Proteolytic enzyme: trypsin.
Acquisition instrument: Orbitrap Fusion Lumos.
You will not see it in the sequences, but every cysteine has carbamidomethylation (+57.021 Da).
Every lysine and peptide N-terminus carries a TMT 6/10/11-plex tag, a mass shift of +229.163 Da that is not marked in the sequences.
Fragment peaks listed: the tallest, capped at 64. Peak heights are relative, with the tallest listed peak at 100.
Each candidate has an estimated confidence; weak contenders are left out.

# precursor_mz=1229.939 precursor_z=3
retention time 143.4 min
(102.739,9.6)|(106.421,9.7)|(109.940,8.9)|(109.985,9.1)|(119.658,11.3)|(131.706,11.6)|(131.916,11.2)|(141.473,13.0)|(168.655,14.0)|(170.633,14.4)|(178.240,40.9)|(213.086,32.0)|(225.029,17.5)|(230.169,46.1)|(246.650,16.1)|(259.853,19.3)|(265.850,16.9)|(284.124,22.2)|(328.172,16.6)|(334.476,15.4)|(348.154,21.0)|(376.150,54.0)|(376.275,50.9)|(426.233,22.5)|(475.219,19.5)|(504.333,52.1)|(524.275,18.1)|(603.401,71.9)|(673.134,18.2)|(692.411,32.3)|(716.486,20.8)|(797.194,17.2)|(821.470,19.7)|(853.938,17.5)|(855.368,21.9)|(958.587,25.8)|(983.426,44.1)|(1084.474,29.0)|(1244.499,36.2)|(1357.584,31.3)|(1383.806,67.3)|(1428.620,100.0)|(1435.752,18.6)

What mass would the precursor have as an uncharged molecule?
3686.795 Da; that is (m/z − 1.00728) times 3.

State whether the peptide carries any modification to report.
No reportable modification.

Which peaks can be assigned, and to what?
{"376.275": "y1", "504.333": "y2", "603.401": "y3", "716.486": "y4", "958.587": "y6", "1383.806": "y10", "692.411": "y10++", "524.275": "b2", "855.368": "b5", "983.426": "b6", "1084.474": "b7", "1244.499": "b8", "1357.584": "b9", "1428.620": "b10", "213.086": "internal-PD", "284.124": "internal-APD", "376.150": "internal-PDY", "426.233": "internal-PSLQ", "475.219": "internal-PDYV", "230.169": "tag ion"}

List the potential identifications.
YMNCGQTCIAPDYVLCEPSLQNQIVQK
How sure: 0.99
Close rivals: none in contention

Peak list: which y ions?
y1, y2, y3, y4, y6 and y10.

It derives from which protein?
Aldehyde dehydrogenase (ALDH3A2, A0ABI7XY13), residues 234 to 260.

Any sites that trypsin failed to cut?
No, none.

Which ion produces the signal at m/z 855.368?
It is b5 at m/z 855.368: the first 5 residues (YMNCG), charge 1+.